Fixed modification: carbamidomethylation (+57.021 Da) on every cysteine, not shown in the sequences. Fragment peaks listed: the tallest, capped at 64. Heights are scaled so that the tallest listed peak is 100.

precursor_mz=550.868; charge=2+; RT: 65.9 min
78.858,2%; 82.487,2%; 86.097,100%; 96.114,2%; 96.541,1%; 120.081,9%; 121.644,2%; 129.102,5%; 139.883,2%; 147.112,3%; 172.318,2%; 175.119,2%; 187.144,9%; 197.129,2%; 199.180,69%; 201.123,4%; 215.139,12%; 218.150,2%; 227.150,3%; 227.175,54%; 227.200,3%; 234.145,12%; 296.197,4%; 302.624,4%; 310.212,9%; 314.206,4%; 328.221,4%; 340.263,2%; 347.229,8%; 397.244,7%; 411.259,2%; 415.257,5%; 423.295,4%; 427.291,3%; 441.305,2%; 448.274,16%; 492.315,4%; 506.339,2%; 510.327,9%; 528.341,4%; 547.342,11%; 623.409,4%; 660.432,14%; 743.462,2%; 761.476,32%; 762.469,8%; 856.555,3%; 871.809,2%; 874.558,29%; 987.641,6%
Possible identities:
1. ILITIVTISK (99%)
Molecular formula: C52H97N11O14
Cleavages seen: 9 of 9
Precursor neutral mass: 1099.721 Da
Order not shown by the fragments: none
Identified fragments:
78.858,2% <unknown>; 82.487,2% <unknown>; 86.097,100% <Imm-L/I>; 96.114,2% <unknown>; 96.541,1% <unknown>; 120.081,9% <unknown>; 121.644,2% <unknown>; 129.102,5% <y1-H2O>; 139.883,2% <unknown>; 147.112,3% <y1>; 172.318,2% <unknown>; 175.119,2% <unknown>; 187.144,9% <internal IT-CO>; 197.129,2% <internal IT-H2O>; 199.180,69% <a2>; 201.123,4% <internal VT>; 215.139,12% <internal IT>; 218.150,2% <unknown>; 227.150,3% <unknown>; 227.175,54% <b2>; 227.200,3% <unknown>; 234.145,12% <y2>; 296.197,4% <internal TIV-H2O>; 302.624,4% <unknown>; 310.212,9% <internal LIT-H2O>; 314.206,4% <internal TIV>; 328.221,4% <internal LIT>; 340.263,2% <b3>; 347.229,8% <y3>; 397.244,7% <unknown>; 411.259,2% <unknown>; 415.257,5% <internal TIVT>; 423.295,4% <b4-H2O>; 427.291,3% <internal ITIV>; 441.305,2% <b4>; 448.274,16% <y4>; 492.315,4% <unknown>; 506.339,2% <unknown>; 510.327,9% <unknown>; 528.341,4% <unknown>; 547.342,11% <y5>; 623.409,4% <unknown>; 660.432,14% <y6>; 743.462,2% <y7-H2O>; 761.476,32% <y7>; 762.469,8% <unknown>; 856.555,3% <y8-H2O>; 871.809,2% <unknown>; 874.558,29% <y8>; 987.641,6% <y9>

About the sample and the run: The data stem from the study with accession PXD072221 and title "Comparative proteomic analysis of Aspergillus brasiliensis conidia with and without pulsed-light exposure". The sample was obtained from Aspergillus brasiliensis CBS 101740. Experimental condition: strain: CBS 101740; material: conidia; treatment: untreated control; dose: 0 J/cm2. Proteolysis: trypsin. Instrument = Q Exactive HF.